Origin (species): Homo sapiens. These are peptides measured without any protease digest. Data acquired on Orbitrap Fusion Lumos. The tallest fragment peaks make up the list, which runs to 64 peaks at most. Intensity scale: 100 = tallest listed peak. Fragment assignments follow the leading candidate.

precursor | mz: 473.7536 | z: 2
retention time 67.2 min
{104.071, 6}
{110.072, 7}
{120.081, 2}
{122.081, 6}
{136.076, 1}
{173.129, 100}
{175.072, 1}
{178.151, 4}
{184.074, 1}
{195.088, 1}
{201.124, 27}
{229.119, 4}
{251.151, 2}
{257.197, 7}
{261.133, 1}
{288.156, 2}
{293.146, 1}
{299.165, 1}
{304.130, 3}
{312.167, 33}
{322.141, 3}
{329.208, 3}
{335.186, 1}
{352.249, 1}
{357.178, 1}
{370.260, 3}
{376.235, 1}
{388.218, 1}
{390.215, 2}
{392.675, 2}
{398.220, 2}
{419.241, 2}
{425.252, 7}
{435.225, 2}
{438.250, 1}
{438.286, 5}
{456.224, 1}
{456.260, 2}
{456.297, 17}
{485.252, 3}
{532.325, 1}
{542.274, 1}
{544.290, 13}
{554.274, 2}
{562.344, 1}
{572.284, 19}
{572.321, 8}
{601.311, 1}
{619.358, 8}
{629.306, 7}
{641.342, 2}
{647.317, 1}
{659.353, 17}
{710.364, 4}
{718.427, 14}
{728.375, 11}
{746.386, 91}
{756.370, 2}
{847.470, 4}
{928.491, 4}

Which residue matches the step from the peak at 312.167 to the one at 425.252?
The distance between the peaks is 113.085, which fits the residue mass of leucine or isoleucine (L/I), 113.084.

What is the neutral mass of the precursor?
Evaluating 2 × (m/z − 1.00728) gives 945.493 Da.

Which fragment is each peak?
y3 +HGV at 312.167, y4 +L at 425.252, y5 +F at 572.321, y6 +S at 659.353, y7 +S at 746.386, b2 +SL at 201.124, b3 +S at 288.156, y6-18 at 641.342, y7-18 at 728.375, b4-18 at 357.178, a2 at 173.129, int(SS) at 175.072, int(HG) at 195.088, int(LH) at 251.151, int(SSF-18) at 304.130, int(SSF) at 322.141, int(FLH) at 398.220, int(LSSF) at 435.225, int(SFLH) at 485.252, imm H at 110.072, imm F at 120.081

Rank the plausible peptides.
SLSSFLHGV
Est. probability: 99%

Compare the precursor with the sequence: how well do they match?
m/z calculated: 473.7533. Resulting error: +0.7 ppm.

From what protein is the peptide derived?
Alsin (ALS2, Q96Q42), residues 755 to 763.

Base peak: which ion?
m/z: 173.129 | Ion: a2 | Description: the first 2 residues (SL), charge 1+, minus CO